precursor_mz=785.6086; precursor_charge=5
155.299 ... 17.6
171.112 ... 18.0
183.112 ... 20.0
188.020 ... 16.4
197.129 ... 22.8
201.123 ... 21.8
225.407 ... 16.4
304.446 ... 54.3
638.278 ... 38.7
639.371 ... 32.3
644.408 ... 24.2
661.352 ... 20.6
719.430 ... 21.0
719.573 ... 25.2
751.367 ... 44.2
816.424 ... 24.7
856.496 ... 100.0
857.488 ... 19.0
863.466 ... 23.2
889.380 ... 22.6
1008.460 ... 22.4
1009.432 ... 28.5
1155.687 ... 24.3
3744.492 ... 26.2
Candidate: TVDQYFYGIKNDIQHAGVQYILDSVISALLADPTR
Chance of being right: 60%
Also possible: LHEEEIQELQAQIQEQHVQIDVDVSKPDLTAALR with an M+1 precursor (prob. 15%); something else (prob. 25%)
Peaks accounted for, assuming the first: 856.496 y(8) | 1155.687 y(11) | 201.123 b(2) | 183.112 b(2)-H2O

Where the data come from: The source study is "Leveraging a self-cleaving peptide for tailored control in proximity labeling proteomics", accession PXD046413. The sample derives from Homo sapiens. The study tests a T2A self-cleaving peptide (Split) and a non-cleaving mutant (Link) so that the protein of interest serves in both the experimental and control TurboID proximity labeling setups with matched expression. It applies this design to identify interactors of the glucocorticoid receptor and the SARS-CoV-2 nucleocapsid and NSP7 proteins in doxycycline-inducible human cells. Sample conditions: material: cells; extract: streptavidin pull-down of biotinylated proteins. The peptides come from proteins digested with trypsin. What were the spectra measured on? Q Exactive HF. Multiply charged fragments may be listed at their singly charged m/z, since the data were charge-deconvoluted.